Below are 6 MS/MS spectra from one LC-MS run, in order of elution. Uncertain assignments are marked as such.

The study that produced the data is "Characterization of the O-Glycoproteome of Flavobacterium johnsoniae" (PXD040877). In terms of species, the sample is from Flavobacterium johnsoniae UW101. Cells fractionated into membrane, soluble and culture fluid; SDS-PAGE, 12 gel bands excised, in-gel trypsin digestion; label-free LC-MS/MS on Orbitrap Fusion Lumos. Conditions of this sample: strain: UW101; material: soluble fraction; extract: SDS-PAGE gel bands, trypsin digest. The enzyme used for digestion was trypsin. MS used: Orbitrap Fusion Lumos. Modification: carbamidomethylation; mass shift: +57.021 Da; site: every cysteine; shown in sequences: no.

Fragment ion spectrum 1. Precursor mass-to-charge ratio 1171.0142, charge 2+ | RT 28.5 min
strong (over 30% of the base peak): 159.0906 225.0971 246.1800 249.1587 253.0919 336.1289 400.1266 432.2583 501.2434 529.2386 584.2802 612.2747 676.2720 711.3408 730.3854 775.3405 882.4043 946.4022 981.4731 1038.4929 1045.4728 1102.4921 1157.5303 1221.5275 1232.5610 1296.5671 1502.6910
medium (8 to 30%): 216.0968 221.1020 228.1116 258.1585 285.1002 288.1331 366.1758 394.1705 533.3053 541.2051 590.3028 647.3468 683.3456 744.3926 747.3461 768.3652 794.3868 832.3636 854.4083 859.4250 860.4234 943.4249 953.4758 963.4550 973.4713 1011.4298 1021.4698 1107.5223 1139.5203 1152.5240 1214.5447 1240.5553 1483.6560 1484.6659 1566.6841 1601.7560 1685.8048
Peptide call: YIDHM[Oxidation]VGNVGW[Dioxidation]NEMNTWVK (0.80); YIDHM[Oxidation]VGNVGWNEM[Dioxidation]NTWVK (0.10)
Labelled peaks (top candidate): 246.1800: y2+; 432.2583: y3+; 533.3053: y4+; 647.3468: y5+; 1021.4698: y8+; 1296.5671: y10+; 1566.6841: y13+; 529.2386: b4+; 676.2720: b5+; 775.3405: b6+; 832.3636: b7+; 946.4022: b8+; 1045.4728: b9+; 1102.4921: b10+; 1221.5275: y9-H2O+; 612.2747: b5-CH4SO+; 711.3408: b6-CH4SO+; 768.3652: b7-CH4SO+; 882.4043: b8-CH4SO+; 981.4731: b9-CH4SO+; 1038.4929: b10-CH4SO+; 249.1587: a2+; 501.2434: a4+; 747.3461: a6+; 366.1758: internal IDH; 400.1266: internal DHM[Oxidation]; 159.0906: imm W

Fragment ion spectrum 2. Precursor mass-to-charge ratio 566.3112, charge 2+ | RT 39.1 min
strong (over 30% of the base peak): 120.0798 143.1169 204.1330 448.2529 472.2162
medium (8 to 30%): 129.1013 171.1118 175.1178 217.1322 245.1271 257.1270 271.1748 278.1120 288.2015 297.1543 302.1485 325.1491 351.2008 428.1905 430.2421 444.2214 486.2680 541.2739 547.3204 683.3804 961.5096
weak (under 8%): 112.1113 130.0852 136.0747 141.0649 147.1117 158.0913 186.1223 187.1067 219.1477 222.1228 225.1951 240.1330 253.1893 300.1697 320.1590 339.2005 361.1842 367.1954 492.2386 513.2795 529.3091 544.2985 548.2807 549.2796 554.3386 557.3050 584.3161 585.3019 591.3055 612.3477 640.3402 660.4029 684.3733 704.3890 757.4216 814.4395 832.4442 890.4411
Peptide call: AVFGN[Ammonia-loss]LVPFGK (0.75)
Labelled peaks: 147.1117: y1+; 204.1330: y2+; 351.2008: y3+; 448.2529: y4+; 547.3204: y5+; 660.4029: y6+; 757.4216: y7+; 814.4395: y8+; 961.5096: y9+; 171.1118: b2+; 472.2162: b5+; 585.3019: b6+; 684.3733: b7+; 129.1013: y1-H2O+; 130.0852: y1-NH3+; 186.1223: y2-H2O+; 187.1067: y2-NH3+; 430.2421: y4-H2O+; 300.1697: b3-H2O+; 143.1169: a2+; 444.2214: a5+; 557.3050: precursor-H2O++; 217.1322: internal PF-CO; 245.1271: internal PF; 302.1485: internal PFG; 367.1954: internal GN[Ammonia-loss]LV; 120.0798: imm F

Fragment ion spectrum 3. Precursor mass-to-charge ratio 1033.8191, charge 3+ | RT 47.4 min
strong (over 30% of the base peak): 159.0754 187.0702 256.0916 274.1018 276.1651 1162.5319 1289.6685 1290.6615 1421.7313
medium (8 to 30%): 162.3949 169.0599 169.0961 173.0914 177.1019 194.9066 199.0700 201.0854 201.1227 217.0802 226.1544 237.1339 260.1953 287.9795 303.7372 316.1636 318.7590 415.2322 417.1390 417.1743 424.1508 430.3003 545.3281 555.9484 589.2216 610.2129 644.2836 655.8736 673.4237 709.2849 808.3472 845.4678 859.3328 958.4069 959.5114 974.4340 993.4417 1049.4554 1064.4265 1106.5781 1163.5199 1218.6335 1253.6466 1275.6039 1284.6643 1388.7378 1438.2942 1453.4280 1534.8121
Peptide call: DASEGFGEQFMEHVIPAFFNGDKDGILK as its M+1 isotope (0.90)
Elemental formula: C140H204N34O44S | Calculated monoisotopic mass: 3097.4491 Da
Labelled peaks: 260.1953: y2+; 430.3003: y4+; 545.3281: y5+; 673.4237: y6+; 845.4678: y8+; 959.5114: y9+; 1106.5781: y10+; 1253.6466: y11+; 1421.7313: y13+; 1534.8121: y14+; 187.0702: b2+; 274.1018: b3+; 169.0599: b2-H2O+; 256.0916: b3-H2O+; 589.2216: b6-H2O+; 159.0754: a2+; 169.0961: internal PA; 199.0700: internal SE-H2O; 217.0802: internal SE; 237.1339: internal HV; 316.1636: internal PAF

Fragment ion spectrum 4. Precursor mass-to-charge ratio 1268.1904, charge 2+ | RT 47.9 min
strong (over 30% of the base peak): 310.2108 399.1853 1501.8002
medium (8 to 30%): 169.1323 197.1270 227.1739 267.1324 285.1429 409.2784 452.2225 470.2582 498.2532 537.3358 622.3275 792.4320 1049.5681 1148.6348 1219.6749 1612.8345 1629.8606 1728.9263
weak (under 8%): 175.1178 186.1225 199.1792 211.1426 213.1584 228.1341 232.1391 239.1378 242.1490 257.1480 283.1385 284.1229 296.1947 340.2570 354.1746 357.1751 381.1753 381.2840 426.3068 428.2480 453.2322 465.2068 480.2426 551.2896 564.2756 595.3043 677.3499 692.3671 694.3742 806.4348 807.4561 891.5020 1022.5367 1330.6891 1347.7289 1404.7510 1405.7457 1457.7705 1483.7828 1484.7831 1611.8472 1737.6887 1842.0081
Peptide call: [Acetyl]-LENVPVIVQPGQAVGTVGLAVGYGR (0.75)
Labelled peaks: 175.1178: y1+; 232.1391: y2+; 452.2225: y4+; 551.2896: y5+; 622.3275: y6+; 792.4320: y8+; 891.5020: y9+; 1049.5681: y11+; 1148.6348: y12+; 1219.6749: y13+; 1347.7289: y14+; 1404.7510: y15+; 1501.8002: y16+; 1629.8606: y17+; 1728.9263: y18+; 1842.0081: y19+; 285.1429: b2+; 399.1853: b3+; 498.2532: b4+; 595.3043: b5+; 694.3742: b6+; 807.4561: b7+; 1483.7828: y16-H2O+; 1484.7831: y16-NH3+; 1611.8472: y17-H2O+; 1612.8345: y17-NH3+; 806.4348: y17-H2O++; 267.1324: b2-H2O+; 381.1753: b3-H2O+; 480.2426: b4-H2O+; 677.3499: b6-NH3+; 257.1480: a2+; 470.2582: a4+; 169.1323: internal VP-CO; 197.1270: internal VP; 213.1584: internal VI; 228.1341: internal VQ; 242.1490: internal GLA; 283.1385: internal QPG; 296.1947: internal VPV; 310.2108: internal PVI; 354.1746: internal PGQA; 409.2784: internal VPVI; 537.3358: internal PVIVQ; 1405.7457: y15+ isotope

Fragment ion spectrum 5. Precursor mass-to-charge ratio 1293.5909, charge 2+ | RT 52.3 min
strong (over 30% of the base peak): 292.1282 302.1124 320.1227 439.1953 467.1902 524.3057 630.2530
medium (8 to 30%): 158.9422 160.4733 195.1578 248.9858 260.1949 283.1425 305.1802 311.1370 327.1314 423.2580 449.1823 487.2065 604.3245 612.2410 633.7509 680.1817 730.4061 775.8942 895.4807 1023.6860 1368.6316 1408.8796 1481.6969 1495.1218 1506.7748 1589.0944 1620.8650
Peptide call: [Acetyl]-NYFYYLAQIEDNDGSNITYLK (0.35)
Labelled peaks: 260.1949: y2+; 423.2580: y3+; 524.3057: y4+; 895.4807: y8+; 1368.6316: y12+; 1481.6969: y13+; 320.1227: b2+; 467.1902: b3+; 630.2530: b4+; 302.1124: b2-H2O+; 449.1823: b3-H2O+; 612.2410: b4-H2O+; 292.1282: a2+; 439.1953: a3+; 283.1425: internal YF-CO; 311.1370: internal YF; 327.1314: internal YY

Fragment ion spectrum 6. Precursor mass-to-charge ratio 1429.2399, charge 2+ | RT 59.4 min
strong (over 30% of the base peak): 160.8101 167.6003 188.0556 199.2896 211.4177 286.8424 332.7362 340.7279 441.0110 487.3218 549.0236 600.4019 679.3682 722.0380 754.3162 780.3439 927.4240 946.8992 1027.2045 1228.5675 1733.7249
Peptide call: IEGVDHEFSTISGVVEDVTEIILNLK as its M+1 isotope (0.60)
Labelled peaks: 487.3218: y4+; 600.4019: y5+; 780.3439: b7+; 927.4240: b8+; 1228.5675: b11+